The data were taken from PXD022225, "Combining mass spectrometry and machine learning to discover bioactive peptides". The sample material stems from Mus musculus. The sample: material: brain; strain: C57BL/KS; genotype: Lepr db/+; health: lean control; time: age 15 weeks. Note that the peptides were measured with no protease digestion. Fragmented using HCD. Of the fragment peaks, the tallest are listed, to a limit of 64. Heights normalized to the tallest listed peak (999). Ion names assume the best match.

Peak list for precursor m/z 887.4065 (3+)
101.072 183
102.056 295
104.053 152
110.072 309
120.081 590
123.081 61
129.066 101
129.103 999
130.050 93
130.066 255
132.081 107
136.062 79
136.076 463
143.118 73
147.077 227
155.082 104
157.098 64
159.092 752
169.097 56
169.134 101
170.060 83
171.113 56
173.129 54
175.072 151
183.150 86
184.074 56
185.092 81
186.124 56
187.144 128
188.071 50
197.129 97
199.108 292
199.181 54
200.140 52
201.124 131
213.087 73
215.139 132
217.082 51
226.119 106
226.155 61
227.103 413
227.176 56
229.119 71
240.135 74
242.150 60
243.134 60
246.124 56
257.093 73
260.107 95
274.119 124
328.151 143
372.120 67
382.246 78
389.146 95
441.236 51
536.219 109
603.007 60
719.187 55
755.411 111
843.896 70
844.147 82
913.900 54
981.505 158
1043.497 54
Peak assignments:
382.246 y3
755.411 y6
981.505 y8
1043.497 y18++
274.119 b2
389.146 b3
227.176 y2-H2O
246.124 a2
101.072 imm Q
102.056 imm E
104.053 imm M
110.072 imm H
120.081 imm F
159.092 imm W
Best hit: WSDWSDSDQIKEAMPEPFEHLL, probability 90%
Elemental formula: C120H170N28O39S; Error: +2.9 ppm; Bonds covered: 6 of 21; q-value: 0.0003; Taxon: Mus musculus